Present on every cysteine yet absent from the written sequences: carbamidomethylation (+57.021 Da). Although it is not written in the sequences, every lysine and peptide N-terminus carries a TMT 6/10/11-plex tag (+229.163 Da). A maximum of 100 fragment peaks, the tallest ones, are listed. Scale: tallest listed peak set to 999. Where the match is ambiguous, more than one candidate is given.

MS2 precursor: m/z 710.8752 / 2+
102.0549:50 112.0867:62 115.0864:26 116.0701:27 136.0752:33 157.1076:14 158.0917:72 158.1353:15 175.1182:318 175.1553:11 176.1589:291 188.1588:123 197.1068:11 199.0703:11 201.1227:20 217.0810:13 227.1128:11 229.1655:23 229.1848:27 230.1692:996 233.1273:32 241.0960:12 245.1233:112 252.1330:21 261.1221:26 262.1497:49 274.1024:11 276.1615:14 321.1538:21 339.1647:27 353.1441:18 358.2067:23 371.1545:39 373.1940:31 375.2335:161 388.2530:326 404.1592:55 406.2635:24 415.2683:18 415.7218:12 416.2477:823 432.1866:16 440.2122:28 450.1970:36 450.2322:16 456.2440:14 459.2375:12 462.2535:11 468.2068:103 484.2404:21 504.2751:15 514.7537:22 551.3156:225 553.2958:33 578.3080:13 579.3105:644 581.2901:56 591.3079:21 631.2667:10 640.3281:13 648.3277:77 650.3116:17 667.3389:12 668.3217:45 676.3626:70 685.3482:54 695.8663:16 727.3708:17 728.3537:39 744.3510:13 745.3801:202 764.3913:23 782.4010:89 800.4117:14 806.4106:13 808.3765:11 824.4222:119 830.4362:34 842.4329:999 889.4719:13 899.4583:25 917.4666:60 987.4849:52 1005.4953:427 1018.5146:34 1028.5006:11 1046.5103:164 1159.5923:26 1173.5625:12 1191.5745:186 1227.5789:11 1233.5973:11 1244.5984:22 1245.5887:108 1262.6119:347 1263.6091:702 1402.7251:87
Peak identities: 842.4329 = y8 | 230.1692 = whole tag | 416.2477 = b1 | 579.3105 = b2 | 1005.4953 = y9 | 388.2530 = a1 | 175.1182 = y1 | 551.3156 = a2 | 745.3801 = y7 | 1046.5103 = b7 | 375.2335 = y3 | 824.4222 = y8-H2O | 245.1233 = y2-NH3 | 468.2068 = internal PPGSE | 648.3277 = y6 | 158.0917 = y1-NH3 | 676.3626 = b3 | 112.0867 = imm(R-NH3) | 917.4666 = b6 | 581.2901 = internal PPGSEI | 987.4849 = y9-H2O | 102.0549 = imm(E) | 262.1497 = y2 | 728.3537 = y7-NH3 | 371.1545 = internal PGSE | 830.4362 = b5 | 1018.5146 = a7 | 136.0752 = imm(Y) | 233.1273 = internal YP-CO | 373.1940 = y7 2+ | 339.1647 = internal PPGS | 1159.5923 = b8 | 261.1221 = internal YP | 899.4583 = b6-H2O | 358.2067 = y3-NH3 | 252.1330 = internal PPG | 591.3079 = y5 | 484.2404 = internal PGSEI | 201.1227 = internal IS | 727.3708 = y7-H2O | 504.2751 = y4 | 157.1076 = y1-H2O | 217.0810 = internal SE | 889.4719 = a6 | 1028.5006 = b7-H2O | 199.0703 = internal SE-H2O | 274.1024 = internal GSE
Candidates:
  WYPPGSEISR (prob. 99%)
Modified residues: only the fixed ones
Formula: C63[13C]4H98N15[15N]O18
Theoretical neutral mass: 1419.7350 Da
Mass error: +0.6 ppm
Explained intensity: 71%
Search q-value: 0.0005
Source protein: Uncharacterized protein (NEMVEDRAFT_v1g214960, A7SNH9)
Location: 587-596
Species: Nematostella vectensis
Observed mass: 1419.736 Da
Stretches of unproven order: none

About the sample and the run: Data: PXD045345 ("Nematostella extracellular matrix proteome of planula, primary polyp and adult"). The biological source of the sample is Nematostella vectensis. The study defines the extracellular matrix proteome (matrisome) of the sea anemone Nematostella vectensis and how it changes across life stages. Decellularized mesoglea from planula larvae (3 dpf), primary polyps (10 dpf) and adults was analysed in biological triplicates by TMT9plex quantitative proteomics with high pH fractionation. Digestion of the proteins employed trypsin. Acquisition was done on Q Exactive.